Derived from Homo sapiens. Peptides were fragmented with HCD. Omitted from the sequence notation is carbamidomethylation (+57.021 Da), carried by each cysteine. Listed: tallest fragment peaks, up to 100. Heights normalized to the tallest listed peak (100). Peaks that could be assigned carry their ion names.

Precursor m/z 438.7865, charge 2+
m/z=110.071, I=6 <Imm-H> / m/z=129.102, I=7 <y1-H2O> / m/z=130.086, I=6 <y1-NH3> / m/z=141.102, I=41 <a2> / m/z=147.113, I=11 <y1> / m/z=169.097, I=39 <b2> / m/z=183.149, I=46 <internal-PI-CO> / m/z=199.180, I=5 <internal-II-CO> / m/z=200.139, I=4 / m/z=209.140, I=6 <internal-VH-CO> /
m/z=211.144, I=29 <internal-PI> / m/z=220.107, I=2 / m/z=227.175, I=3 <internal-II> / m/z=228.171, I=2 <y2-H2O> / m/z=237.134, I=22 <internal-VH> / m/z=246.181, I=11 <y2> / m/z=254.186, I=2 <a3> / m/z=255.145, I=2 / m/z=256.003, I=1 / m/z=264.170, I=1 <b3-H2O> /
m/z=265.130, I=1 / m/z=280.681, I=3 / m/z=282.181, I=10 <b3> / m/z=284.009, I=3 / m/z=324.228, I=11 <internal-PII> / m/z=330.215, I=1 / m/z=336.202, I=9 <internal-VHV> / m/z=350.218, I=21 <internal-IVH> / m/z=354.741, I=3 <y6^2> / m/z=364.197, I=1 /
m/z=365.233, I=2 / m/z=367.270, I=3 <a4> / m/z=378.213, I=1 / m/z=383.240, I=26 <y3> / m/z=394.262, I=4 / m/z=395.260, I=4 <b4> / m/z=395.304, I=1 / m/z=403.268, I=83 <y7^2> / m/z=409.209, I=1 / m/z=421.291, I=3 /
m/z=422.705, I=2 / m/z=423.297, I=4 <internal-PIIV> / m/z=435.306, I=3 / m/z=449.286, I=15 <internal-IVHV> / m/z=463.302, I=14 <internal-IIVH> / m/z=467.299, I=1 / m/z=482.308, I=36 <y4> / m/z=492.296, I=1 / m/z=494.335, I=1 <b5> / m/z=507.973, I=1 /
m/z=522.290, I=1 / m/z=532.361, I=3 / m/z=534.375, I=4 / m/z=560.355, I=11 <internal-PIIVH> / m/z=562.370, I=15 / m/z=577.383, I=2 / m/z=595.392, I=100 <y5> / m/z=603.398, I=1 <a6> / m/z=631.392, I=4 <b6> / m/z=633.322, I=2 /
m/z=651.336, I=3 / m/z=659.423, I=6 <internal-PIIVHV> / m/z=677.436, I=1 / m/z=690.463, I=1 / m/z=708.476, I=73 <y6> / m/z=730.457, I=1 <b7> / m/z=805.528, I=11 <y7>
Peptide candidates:
- APIIVHVK [99%]
Molecular formula: C42H73N11O9
Monoisotopic mass: 875.5593 Da
Precursor mass error: -0.9 ppm
Matched intensity: 91%
Bond coverage: 7 of 7
Protein's organism: Homo sapiens
Residues whose order the peaks leave open: none